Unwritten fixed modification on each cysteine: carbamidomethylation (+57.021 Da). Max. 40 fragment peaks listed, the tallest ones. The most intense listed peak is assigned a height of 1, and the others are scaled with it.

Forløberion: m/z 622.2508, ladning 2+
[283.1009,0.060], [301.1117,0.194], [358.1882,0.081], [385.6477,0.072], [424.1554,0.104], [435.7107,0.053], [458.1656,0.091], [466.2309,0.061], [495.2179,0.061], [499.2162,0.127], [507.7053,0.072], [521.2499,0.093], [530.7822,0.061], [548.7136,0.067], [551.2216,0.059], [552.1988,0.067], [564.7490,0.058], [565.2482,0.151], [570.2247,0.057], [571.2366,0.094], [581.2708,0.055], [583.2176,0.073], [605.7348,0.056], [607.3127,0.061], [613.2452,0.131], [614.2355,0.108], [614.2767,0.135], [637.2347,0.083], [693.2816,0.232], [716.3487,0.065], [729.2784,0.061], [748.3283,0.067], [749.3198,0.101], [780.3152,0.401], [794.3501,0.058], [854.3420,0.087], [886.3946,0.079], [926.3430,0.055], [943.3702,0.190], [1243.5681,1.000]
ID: DGQYSGDVDCK
Confidence in the match: highly likely, 90%
Modifications: only the fixed ones; Molecular formula: C49H74N14O22S; Intensity explained: 26%; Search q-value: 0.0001; Source protein: Probable proline--tRNA ligase, mitochondrial (AIM10, P39965); Position in protein: 249-259; Measured neutral mass: 1242.487 Da; Order not fixed by the main ion series: D1-Q3, G6-K11
Assignments:
m/z 283.1009: b3-H2O
m/z 301.1117: b3
m/z 613.2452: p-H2O++
m/z 693.2816: y6
m/z 780.3152: y7
m/z 926.3430: y8-NH3
m/z 943.3702: y8

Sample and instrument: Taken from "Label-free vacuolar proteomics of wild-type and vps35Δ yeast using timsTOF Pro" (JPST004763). The sample was obtained from Saccharomyces cerevisiae. Experimental condition: strain: BY4741; material: isolated vacuoles; genotype: vps35 deletion; time: stationary phase. Digestion: trypsin. The instrument was timsTOF Pro.